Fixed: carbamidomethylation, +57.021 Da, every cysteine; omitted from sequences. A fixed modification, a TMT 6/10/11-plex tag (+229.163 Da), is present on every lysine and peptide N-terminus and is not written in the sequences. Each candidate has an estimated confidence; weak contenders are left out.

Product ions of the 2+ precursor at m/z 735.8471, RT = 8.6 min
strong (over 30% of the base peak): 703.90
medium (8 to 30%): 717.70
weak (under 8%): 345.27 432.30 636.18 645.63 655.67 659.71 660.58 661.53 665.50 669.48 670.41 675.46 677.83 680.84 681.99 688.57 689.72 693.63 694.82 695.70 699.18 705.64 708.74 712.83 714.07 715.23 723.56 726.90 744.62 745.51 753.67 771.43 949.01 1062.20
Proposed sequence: DSQM(+15.99)QNPYSR
Probability: 90%
Molecular formula: C57[13C]4H96N17[15N]O22S; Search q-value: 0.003; Protein match: Mucin-13 (MUC13, Q9H3R2); Species: Homo sapiens; Precursor neutral mass: 1469.680 Da; Order not fixed by the main ion series: D1-R10
Interpreted peaks:
mz,ion
726.90,p-H2O²⁺

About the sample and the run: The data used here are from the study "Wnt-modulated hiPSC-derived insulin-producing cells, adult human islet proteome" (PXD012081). Source organism: Homo sapiens. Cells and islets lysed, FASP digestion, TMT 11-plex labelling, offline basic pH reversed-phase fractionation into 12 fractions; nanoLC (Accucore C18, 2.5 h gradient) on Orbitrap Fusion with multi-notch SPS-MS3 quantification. The sample: run type: fraction series; material: hiPSC-derived pancreatic endocrine cells and adult pancreatic islets (mixed in TMT pool); extract: basic pH reversed-phase peptide fraction. Proteolysis was carried out with trypsin. How were the spectra acquired? On Orbitrap Fusion, using CID. The fragment scans are low resolution (about ±0.5 m/z).